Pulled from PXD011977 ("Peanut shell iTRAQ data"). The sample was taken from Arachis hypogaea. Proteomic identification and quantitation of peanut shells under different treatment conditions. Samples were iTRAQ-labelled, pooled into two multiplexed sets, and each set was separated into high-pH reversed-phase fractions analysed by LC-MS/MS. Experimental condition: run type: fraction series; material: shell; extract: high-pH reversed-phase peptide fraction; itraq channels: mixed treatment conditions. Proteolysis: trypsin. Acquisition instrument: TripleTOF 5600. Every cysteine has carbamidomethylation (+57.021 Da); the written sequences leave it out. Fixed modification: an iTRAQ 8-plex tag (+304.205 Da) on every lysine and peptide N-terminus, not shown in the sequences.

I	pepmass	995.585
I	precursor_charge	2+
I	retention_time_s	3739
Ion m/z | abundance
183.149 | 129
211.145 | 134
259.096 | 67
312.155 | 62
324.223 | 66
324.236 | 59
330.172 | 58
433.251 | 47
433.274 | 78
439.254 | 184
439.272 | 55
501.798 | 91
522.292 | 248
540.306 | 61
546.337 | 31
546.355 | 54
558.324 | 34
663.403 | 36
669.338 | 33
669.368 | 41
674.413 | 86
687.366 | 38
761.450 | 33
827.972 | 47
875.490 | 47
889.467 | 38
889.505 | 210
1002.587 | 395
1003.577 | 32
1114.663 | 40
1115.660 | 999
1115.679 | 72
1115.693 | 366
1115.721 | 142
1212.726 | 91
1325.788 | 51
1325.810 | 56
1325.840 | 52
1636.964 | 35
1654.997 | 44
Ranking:
1. QIQSQLLPILDTFIG 99%
Theoretical neutral mass: 1989.1453 Da; Matched intensity: 32%; Backbone bonds with an ion: 9 of 14; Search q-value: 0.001; Precursor neutral mass: 1989.155 Da; Termini: one end was not made by the enzyme
Peak labels:
m/z 433.27: b1
m/z 439.25: internal PILD
m/z 540.31: internal PILDT
m/z 546.36: b2
m/z 674.41: b3
m/z 761.45: b4
m/z 875.49: y8
m/z 889.51: b5
m/z 1002.59: b6
m/z 1115.68: b7
m/z 1212.73: b8
m/z 1325.81: b9
m/z 1636.96: b12-H2O